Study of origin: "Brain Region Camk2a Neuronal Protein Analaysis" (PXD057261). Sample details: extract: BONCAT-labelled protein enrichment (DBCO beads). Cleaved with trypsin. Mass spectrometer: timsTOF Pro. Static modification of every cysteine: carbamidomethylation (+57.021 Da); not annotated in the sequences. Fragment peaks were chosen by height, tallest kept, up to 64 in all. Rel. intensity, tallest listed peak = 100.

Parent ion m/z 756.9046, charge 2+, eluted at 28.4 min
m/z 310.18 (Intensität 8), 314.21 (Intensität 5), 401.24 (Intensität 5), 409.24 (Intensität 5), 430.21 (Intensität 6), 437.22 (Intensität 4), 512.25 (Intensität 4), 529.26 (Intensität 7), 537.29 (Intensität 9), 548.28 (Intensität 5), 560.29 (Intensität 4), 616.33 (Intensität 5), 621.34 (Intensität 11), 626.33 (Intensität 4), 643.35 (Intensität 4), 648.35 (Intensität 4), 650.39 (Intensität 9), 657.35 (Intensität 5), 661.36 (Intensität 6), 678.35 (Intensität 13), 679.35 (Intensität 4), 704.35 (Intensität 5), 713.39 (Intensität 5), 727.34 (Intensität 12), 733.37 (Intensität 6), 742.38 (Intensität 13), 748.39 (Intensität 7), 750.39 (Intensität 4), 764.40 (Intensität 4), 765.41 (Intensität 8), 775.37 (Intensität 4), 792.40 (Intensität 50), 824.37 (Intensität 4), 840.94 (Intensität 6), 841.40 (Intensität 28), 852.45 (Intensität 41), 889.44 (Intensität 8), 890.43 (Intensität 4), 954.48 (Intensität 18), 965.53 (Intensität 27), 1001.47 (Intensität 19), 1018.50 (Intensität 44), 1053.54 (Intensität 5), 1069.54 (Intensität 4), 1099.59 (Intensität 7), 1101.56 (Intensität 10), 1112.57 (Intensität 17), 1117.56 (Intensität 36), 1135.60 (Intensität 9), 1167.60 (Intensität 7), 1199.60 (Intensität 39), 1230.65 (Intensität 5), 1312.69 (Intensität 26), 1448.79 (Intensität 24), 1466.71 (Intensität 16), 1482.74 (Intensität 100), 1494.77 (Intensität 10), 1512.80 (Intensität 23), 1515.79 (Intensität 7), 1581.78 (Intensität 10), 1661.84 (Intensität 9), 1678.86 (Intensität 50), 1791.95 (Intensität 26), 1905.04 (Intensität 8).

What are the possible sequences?
* SLLSM[+15.9949]LSDLQVYK: 99%

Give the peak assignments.
310.18 = y2+ +YK; 409.24 = y3+ +V; 650.39 = y5+ +LQ; 765.41 = y6+ +D; 852.45 = y7+ +S; 965.53 = y8+ +L; 1112.57 = y9+ +M[+15.9949]; 1199.60 = y10+ +S; 1312.69 = y11+ +L; 713.39 = y12++ +L; 314.21 = b3+ +SLL; 401.24 = b4+ +S; 548.28 = b5+ +M[+15.9949]; 661.36 = b6+ +L; 748.39 = b7+ +S; 1135.60 = y10-CH4SO+; 643.35 = b6-H2O+; 1512.80 = prec+
Probable co-eluting peptide: HIADLAGNPEVILPVPAFNVINGGSHAGNK, charge 4, m/z 756.16; its peaks: 437.22 = b4+; 621.34 = b6+; 678.35 = b7+; 727.34 = y8+; 792.40 = b8+; 954.48 = y10+; 1018.50 = b10+; 1053.54 = y11+; 1117.56 = b11+; 1230.65 = b12+; 1482.74 = y15+; 1678.86 = y17+; 1791.95 = y18+; 1905.04 = y19+